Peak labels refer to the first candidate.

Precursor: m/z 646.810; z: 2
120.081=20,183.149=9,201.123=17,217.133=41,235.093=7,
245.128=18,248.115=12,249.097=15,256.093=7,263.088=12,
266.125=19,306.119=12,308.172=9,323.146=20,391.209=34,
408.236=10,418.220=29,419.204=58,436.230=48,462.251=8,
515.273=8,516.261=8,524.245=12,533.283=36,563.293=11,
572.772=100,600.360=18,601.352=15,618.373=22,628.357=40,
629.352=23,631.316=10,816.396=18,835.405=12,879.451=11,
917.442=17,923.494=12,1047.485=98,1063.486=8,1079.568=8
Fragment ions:
631.316 → y6
816.396 → y8 +GQ
917.442 → y9 +T
263.088 → b2 +LC[+45.9877]
235.093 → a2
Call: LC[+45.9877]LTGQGEAAQR (0.90); or FPPDNSAPYGAR isolated at M+1 (0.05)
The fragments do not clearly separate these candidates.
Mods: methylthio (MMTS) blocking on C2; Elemental formula: C51H89N17O18S2; Monoisotopic mass: 1291.6013 Da; Bonds covered: 4 of 11; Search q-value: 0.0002; Protein's organism: Rattus norvegicus

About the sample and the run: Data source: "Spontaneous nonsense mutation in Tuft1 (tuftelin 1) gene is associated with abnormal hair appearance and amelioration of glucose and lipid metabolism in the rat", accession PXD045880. Organism of origin: Rattus norvegicus. Recorded for this sample: strain: BXH6 recombinant inbred; material: liver; genotype: Tuft1 nonsense mutant. Peptides were generated by digestion with trypsin. Fragmentation was carried out by HCD, with Orbitrap Exploris 480 as the instrument.